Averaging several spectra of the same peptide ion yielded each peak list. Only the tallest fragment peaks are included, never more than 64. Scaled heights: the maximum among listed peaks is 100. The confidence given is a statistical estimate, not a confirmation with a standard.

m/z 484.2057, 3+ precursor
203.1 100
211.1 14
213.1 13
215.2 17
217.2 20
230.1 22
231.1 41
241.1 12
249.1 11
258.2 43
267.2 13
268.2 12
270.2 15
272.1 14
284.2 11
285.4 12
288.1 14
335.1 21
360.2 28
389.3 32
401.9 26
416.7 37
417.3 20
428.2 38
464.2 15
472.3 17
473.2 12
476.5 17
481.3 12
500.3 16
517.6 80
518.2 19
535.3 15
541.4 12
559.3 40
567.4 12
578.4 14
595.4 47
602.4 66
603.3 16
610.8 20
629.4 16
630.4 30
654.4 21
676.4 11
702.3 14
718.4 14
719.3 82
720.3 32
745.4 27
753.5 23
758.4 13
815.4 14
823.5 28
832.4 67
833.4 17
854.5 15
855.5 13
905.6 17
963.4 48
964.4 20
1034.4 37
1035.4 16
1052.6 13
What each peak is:
y2	335.1
y3	472.3
y4	559.3
y5	719.3
y5++	360.2
y6	832.4
y6++	416.7
y7	963.4
y8	1034.4
y8++	517.6
y9++	610.8
b2	231.1
y5-NH3	702.3
b2-H2O	213.1
b8-H2O++	481.3
a2	203.1
a3	389.3
y5 isotope	720.3
y6 isotope	833.4
y7 isotope	964.4
y8 isotope	1035.4
Proposed sequence: TEWAMLC(+57.02)SHC(+57.02)R
Est. probability: 0.99
Mods: carbamidomethylation on C7 and carbamidomethylation on C10; Matched intensity: 48%; Bond coverage: 8 of 10; Protein's organism: Escherichia coli

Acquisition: The analysed material came from Escherichia coli. Fragmentation was done with HCD. Fragment tolerance: 0.5 m/z.